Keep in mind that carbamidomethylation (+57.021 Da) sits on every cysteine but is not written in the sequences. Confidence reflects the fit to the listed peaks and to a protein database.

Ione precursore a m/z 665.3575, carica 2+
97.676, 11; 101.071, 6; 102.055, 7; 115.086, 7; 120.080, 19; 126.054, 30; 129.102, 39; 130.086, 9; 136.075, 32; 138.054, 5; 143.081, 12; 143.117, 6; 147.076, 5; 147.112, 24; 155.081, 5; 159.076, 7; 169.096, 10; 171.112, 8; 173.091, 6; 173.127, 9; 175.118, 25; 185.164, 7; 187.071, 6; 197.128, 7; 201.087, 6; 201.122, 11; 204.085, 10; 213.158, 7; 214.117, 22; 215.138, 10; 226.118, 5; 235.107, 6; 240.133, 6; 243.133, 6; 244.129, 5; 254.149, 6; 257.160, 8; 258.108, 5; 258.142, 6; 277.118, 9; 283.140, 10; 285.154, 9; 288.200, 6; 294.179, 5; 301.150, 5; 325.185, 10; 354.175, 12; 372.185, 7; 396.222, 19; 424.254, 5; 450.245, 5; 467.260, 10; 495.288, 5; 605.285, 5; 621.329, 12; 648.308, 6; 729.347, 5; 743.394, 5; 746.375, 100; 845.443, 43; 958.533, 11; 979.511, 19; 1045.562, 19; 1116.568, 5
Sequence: AAAASIVPTSSGAAR
Chance of being right: 0.99
Lower-ranked matches: nothing close
Mods: none
Formula: C55H96N18O20
Calculated monoisotopic mass: 1328.7048 Da
Bond coverage: 7 of 14
Measured neutral mass: 1328.700 Da
Annotated peaks: y1 175.118; y8 746.375; y9 845.443; y10 958.533; y11 1045.562; b2 143.081; b3 214.117; b4 285.154; b5 372.185; y8-17 729.347; y14-17^2 621.329; b5-18 354.175; b6-18 467.260; a2 115.086; a4 257.160; int. AAAS 301.150

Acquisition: Peptides were produced with trypsin as the protease. MS2 spectra: HCD, acquired on Q Exactive Plus.